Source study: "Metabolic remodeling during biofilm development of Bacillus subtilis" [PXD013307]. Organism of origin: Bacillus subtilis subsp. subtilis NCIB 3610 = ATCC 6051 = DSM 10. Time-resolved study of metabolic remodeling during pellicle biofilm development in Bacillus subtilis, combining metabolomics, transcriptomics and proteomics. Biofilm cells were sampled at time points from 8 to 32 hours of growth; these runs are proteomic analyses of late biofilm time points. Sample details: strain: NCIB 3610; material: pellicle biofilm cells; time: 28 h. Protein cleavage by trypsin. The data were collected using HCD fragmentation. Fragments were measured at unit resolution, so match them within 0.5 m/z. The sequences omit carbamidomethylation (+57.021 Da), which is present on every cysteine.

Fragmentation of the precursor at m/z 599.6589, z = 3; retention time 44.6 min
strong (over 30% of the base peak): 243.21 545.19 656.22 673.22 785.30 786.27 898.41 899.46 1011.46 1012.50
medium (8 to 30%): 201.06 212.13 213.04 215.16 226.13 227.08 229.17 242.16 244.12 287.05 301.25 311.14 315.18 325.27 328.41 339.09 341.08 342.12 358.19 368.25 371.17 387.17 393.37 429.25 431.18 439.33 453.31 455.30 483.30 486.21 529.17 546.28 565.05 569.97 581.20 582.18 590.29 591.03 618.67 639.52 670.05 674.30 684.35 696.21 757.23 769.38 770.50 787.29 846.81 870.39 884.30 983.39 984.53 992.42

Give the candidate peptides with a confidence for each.
1. DAERLAELIIQNQQR [99%]

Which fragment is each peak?
  393.37 b7^2+
  431.18 y3
  545.19 y4
  546.28 y4 M+1
  656.22 b6
  673.22 y5
  674.30 y5 M+1
  785.30 b7
  786.27 y6
  787.29 y6 M+1
  898.41 b8
  1011.46 b9

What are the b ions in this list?
b6, b7, b8 and b9.

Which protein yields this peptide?
Putative ribosomal N-acetyltransferase YdaF (ydaF, P96579), residues 19 to 33.